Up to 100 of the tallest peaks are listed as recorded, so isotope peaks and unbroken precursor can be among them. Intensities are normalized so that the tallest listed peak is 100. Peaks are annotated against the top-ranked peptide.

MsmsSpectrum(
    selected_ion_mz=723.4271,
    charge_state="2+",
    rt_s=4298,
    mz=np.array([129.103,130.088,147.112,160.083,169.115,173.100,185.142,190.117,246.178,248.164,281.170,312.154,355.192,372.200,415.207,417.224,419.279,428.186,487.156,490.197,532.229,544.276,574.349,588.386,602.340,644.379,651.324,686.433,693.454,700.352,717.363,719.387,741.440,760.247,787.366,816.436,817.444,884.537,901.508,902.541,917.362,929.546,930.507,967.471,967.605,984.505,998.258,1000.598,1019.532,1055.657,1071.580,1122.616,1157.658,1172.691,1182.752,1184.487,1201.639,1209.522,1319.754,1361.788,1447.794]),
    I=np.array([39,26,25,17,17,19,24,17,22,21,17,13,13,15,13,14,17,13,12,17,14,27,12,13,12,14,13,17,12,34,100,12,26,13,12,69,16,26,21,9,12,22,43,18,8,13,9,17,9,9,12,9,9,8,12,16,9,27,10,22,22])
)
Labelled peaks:
147.11  y1
246.18  y2
602.34  b6
717.36  b7
816.44  b8
129.10  y1-H2O
130.09  y1-NH3
415.21  b4-NH3
700.35  b7-NH3
817.44  b8 M+1
Top hit: RFAGIGDVIVATVK 90%
Elemental formula: C66H112N18O18 | Precursor mass error: -0.4 ppm | Intensity explained: 31% | Backbone bonds with an ion: 5 of 13 | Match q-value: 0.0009 | Taxon: Corynebacterium glutamicum | Observed mass: 1444.840 Da

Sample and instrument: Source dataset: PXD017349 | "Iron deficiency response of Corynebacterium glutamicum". Species sampled: Corynebacterium glutamicum ATCC 13032. Cells disrupted by bead beating; soluble proteins digested in solution with trypsin; ultrafiltered through a 10 kDa filter; nanoLC-MS/MS shotgun (DDA) and SWATH-MS on a TripleTOF 6600. Conditions of this sample: strain: ATCC 13032; genotype: wild type; material: cells; medium: glucose minimal medium; time: late exponential phase; treatment: regular iron; dose: 36 µM iron. enzyme=trypsin. Instrument used: TripleTOF 6600.